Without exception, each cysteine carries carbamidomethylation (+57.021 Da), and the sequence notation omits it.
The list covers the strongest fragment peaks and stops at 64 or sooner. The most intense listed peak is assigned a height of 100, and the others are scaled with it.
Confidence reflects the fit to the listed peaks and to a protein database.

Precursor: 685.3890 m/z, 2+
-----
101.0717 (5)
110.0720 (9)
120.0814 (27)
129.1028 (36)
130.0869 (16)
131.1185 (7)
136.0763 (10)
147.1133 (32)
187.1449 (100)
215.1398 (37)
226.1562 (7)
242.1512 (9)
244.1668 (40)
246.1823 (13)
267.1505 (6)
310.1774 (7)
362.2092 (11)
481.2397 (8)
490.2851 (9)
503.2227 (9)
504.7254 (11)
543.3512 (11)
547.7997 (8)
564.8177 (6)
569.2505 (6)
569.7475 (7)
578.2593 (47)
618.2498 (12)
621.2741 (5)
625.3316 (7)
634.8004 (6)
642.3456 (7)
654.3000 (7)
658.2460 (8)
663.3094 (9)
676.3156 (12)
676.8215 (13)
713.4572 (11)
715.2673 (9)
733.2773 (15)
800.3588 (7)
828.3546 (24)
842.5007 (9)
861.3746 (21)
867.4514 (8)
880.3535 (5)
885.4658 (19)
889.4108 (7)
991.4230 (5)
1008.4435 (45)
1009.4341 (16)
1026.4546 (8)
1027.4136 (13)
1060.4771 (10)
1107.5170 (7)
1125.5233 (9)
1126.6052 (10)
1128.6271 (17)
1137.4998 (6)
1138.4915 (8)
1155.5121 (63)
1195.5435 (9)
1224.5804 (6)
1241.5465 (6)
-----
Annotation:
imm(Q): 101.0717
imm(H): 110.0720
imm(F): 120.0814
y1-H2O: 129.1028
y1-NH3: 130.0869
y1: 147.1133
y2-H2O: 226.1562
b2: 242.1512
y2: 244.1668
y9²⁺: 564.8177
b9: 1126.6052
y9: 1128.6271
Plausible peptides:
#1 IQPFHFIKDPK - 0.90
Modifications: none
Molecular formula: C67H100N16O15
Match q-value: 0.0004
Organism: Homo sapiens
Further peaks fit a co-eluting peptide: FEDHEGLPTVVK (2+, m/z 685.86): y2 246.1823, y5 543.3512, b5 658.2460, y7 713.4572, b6 715.2673, b7 828.3546, y8 842.5007, b9 1026.4546, b10 1125.5233

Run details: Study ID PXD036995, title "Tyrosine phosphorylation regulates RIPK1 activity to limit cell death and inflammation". In terms of species, the sample is from Homo sapiens. enzyme=trypsin. Measured on Orbitrap Fusion (HCD).